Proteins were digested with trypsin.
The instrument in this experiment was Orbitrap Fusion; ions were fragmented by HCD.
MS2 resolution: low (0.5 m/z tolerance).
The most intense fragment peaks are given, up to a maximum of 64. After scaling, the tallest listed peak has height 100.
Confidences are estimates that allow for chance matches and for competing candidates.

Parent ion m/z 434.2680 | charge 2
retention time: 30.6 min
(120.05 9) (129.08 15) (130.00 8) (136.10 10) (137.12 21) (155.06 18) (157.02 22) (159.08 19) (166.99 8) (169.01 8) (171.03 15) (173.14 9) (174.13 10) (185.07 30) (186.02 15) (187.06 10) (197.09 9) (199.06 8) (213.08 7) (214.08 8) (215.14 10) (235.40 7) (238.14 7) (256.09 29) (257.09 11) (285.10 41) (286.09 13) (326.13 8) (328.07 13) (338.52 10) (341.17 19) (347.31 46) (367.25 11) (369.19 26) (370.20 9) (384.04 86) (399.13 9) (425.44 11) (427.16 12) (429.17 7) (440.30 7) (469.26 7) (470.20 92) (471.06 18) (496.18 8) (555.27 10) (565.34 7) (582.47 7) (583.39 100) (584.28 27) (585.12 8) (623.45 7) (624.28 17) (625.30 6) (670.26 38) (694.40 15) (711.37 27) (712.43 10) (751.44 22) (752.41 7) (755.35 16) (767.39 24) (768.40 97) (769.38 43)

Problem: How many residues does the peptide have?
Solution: Peptide length = 8 residues.

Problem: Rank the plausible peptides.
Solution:
#1 VGQLTLAR[+10.0083] 0.99

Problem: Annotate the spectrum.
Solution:
  583.39 y5+
  768.40 y7+
  470.20 y4+
  769.38 y7+ isotope
  285.10 b3+
  185.07 y1+
  256.09 y2+
  584.28 y5+ isotope
  711.37 y6+
  369.19 y3+
  157.02 b2+
  471.06 y4+ isotope
  694.40 y6-NH3+
  129.08 a2+
  425.44 prec-H2O++
  712.43 y6+ isotope
  370.20 y3+ isotope
  166.99 y1-H2O+
  238.14 y2-H2O+
  565.34 y5-H2O+

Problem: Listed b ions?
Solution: b2 and b3.

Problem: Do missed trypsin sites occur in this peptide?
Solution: Missed sites: 0.

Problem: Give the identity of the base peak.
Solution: Ion: y5+. m/z: 583.39. Corresponds to the last 5 residues (LTLAR), charge 1+.

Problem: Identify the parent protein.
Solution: Coatomer subunit beta' (SEC27, P41811), residues 665 to 672.